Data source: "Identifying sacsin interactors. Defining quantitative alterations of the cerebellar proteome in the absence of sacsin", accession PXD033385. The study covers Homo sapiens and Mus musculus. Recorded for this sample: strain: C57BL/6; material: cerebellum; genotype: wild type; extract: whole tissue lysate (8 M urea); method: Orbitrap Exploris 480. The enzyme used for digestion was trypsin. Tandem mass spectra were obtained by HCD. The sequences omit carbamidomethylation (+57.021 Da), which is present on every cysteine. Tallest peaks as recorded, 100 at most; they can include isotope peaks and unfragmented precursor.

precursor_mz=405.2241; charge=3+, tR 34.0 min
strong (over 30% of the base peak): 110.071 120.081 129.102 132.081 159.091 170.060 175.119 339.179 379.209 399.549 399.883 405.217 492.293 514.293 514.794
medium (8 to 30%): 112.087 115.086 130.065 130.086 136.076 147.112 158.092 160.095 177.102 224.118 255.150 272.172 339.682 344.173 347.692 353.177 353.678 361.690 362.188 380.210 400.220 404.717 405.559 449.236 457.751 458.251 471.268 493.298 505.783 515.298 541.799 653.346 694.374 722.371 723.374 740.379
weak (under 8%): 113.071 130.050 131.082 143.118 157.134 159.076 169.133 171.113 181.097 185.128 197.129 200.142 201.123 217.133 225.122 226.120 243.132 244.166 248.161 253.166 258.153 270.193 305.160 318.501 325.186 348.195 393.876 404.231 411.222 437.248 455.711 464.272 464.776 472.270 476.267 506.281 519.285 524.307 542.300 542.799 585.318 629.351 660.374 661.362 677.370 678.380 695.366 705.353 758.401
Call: WLREHLGFR
Assignment confidence: 0.99
Monoisotopic mass: 1212.6516 Da | Mass error: -0.9 ppm | Matched intensity: 59% | Backbone bonds with an ion: 7 of 8 | Source protein: Src homology 2 domain containing F (Shf, A2AQ87) | Organism: Mus musculus | Order not shown by the fragments: G7-F8
Peak annotations: imm(H) at 110.071 | imm(R-NH3) at 112.087 | imm(F) at 120.081 | int. LG-CO at 143.118 | y1-NH3 at 158.092 | imm(W) at 159.091 | imm(W) M+1 at 160.095 | int. LG at 171.113 | y1 at 175.119 | int. LR at 270.193 | y2-NH3 at 305.160 | b5-NH3++ at 353.177 | b5-NH3++ M+1 at 353.678 | b5++ at 361.690 | b5++ M+1 at 362.188 | y3 at 379.209 | y3 M+1 at 380.210 | parent-NH3+++ at 399.549 | parent-NH3+++ M+1 at 399.883 | parent-NH3+++ M+2 at 400.220 | y7-NH3++ at 449.236 | y7++ at 457.751 | y7++ M+1 at 458.251 | y4 at 492.293 | y4 M+1 at 493.298 | y8-NH3++ at 505.783 | y8-NH3++ M+1 at 506.281 | y8++ at 514.293 | y8++ M+1 at 514.794 | y8++ M+2 at 515.298 | b4 at 585.318 | y5 at 629.351 | a5 at 694.374 | b5-NH3 at 705.353 | b5 at 722.371 | b5 M+1 at 723.374 | y6-H2O at 740.379 | y6 at 758.401